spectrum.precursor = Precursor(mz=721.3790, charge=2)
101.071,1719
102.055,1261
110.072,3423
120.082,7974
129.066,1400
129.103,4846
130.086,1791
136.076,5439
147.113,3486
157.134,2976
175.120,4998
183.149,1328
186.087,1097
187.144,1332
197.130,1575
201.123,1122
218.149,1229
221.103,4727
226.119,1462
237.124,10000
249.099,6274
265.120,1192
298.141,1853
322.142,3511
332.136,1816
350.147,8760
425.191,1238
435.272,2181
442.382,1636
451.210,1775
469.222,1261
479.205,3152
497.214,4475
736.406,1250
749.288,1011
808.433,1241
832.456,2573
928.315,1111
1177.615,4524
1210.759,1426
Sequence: (-17.03)-QHTFLFGPAELAK, 99%
Modifications: cyclisation to pyroglutamate on the N-terminus; Elemental formula: C69H100N16O18; Bond coverage: 6 of 12; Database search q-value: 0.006; From protein: Cyclic nucleotide-binding domain-containing protein (HMPREF9195_01483, A0AA87TEU2); Stretches of unproven order: Q1-H2, F6-L11
What each peak is:
- 350.15: b3
- 120.08: imm F
- 249.10: b2
- 129.10: y1-H2O
- 221.10: a2
- 497.21: b4
- 147.11: y1
- 110.07: imm H
- 479.21: b4-H2O
- 832.46: y8
- 298.14: int(PAE)
- 332.14: b3-H2O
- 130.09: y1-NH3
- 101.07: imm Q
- 226.12: int(GPA)
- 102.06: imm E
- 469.22: a4
- 218.15: y2
- 201.12: y2-NH3

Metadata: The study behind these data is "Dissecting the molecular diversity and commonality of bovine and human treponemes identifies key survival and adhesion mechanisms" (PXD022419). Recorded for this sample: organism: Treponema sp. T19; material: cell pellet. The proteins had been digested by trypsin. The instrument in this experiment was Q Exactive.